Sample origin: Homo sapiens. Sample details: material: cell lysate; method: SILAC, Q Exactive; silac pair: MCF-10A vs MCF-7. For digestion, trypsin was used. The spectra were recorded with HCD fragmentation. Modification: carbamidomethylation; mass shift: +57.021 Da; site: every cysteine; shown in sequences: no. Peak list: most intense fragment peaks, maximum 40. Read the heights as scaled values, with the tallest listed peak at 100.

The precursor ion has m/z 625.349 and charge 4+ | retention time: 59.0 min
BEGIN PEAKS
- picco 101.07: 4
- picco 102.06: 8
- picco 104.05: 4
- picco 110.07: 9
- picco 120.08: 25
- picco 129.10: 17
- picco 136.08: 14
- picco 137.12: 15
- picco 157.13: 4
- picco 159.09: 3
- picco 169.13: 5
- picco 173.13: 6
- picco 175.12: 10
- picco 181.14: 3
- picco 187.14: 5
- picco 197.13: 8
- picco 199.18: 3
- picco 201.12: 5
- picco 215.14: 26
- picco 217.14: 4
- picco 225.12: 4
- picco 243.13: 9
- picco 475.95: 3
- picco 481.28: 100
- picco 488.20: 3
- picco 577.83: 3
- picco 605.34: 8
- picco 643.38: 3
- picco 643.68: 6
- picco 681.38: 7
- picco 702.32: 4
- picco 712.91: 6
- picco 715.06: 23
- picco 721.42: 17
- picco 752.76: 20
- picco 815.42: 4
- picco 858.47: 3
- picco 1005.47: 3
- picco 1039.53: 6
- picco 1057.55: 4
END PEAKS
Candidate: ELLTLDEKDPRRLFEGNALLR
How sure: strong
Formula: C110H184N32O34; Calculated monoisotopic mass: 2497.3653 Da; Intensity explained: 69%; Backbone bonds with an ion: 8 of 20
Explained peaks:
102.06 a1
120.08 Imm-F
175.12 y1
215.14 a2
225.12 b2-H2O
243.13 b2
481.28 y12(3+)
488.20 int. DEKD
605.34 y15(3+)
643.38 y6
643.68 y16(3+)
681.38 y17(3+)
712.91 y12-NH3(2+)
715.06 y18(3+)
721.42 y12(2+)
752.76 y19(3+)
1039.53 b9-H2O
1057.55 b9